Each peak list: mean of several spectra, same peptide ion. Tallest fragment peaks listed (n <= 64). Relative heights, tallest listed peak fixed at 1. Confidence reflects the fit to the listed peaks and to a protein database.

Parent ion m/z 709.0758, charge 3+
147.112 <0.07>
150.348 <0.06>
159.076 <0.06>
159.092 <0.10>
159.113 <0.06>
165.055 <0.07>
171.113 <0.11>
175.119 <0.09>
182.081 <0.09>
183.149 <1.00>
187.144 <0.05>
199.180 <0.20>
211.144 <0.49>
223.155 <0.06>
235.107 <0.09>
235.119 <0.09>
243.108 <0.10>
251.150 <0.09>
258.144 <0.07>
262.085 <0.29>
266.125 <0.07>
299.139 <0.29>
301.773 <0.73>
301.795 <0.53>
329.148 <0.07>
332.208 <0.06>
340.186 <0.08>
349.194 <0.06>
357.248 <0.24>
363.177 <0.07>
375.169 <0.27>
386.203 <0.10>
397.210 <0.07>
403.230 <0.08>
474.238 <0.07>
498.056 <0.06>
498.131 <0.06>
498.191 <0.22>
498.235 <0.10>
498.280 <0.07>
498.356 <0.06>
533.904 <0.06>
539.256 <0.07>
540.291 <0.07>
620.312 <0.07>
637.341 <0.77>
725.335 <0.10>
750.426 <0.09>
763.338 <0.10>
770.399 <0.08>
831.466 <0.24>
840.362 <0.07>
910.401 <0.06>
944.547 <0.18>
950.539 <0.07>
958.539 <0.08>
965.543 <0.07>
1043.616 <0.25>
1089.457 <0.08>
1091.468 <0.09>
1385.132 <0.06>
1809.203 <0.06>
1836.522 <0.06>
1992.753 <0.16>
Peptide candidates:
#1 PLEGIERPALVTVLPHQQK (0.99)
Molecular formula: C96H161N27O27; Matched intensity: 32%; Bonds covered: 9 of 18; Protein: Phosphate acyltransferase (plsX, P27247); Location: 121-139; Organism: Escherichia coli; Order not shown by the fragments: P1-L2, I5-V11, T12-V13
Annotated peaks: 147.112 (y1), 183.149 (a2), 211.144 (b2), 258.144 (y2-17), 340.186 (b3), 363.177 (int. PHQ), 386.203 (y3-17), 397.210 (b4), 403.230 (y3), 540.291 (y4), 620.312 (y5-17), 637.341 (y5), 750.426 (y6), 950.539 (y8)

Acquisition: Source organism: Escherichia coli. For these spectra the fragmentation method was HCD.